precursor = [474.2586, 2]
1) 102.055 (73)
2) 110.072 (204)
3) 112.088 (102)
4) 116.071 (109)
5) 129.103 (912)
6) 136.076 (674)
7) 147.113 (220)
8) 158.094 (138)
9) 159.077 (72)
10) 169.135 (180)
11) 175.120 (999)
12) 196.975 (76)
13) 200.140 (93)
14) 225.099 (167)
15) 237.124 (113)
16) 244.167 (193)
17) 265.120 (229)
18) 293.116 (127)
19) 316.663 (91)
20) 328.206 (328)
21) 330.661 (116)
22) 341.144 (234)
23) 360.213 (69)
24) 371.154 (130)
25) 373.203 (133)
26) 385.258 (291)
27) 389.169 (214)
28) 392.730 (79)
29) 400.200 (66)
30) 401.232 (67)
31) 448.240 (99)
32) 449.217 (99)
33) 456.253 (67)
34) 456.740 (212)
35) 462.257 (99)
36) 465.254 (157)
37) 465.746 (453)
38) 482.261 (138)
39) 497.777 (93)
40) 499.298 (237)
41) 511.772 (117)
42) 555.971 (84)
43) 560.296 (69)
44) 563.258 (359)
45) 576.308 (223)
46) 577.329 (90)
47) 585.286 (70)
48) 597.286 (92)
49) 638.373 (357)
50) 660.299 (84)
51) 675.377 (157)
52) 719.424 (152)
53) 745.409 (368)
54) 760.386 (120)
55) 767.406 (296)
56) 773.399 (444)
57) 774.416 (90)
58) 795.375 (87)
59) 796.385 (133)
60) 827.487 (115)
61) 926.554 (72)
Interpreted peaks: 102.055 Imm-E, 112.088 Imm-R-NH3, 136.076 Imm-Y, 158.094 y1-NH3, 175.120 y1, 265.120 a2, 293.116 b2, 328.206 y5(2+), 330.661 b5(2+), 385.258 y3, 392.730 y6(2+), 449.217 b3, 465.254 precursor-H2O(2+), 465.746 precursor-NH3(2+), 499.298 y4, 563.258 b4, 638.373 y5-NH3, 660.299 b5, 767.406 y6-NH3, 773.399 b6
Proposed peptide: YERNPLR
Posterior probability: 99%
PTMs: none | Chemical formula: C41H66N14O12 | Monoisotopic mass: 946.4985 Da | Precursor error: +4.4 ppm | Backbone bonds with an ion: 6 of 6 | Source protein: Histidine--tRNA ligase (hisS, A0A8S0WYW9) | Location: 198-204 | Species: Acididesulfobacillus acetoxydans | Precursor neutral mass: 946.503 Da | Order not shown by the fragments: none

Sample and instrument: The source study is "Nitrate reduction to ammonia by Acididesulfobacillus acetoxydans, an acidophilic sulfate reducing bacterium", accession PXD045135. Taxon: Acididesulfobacillus acetoxydans. Sample conditions: strain: DSM 29876; material: cells; medium: anoxic basal medium with glycerol and yeast extract; time: mid-exponential phase; treatment: nitrate as electron acceptor (20 mM nitrate). Protease for the digest: trypsin. Instrument = Orbitrap Exploris 480; fragmentation = HCD.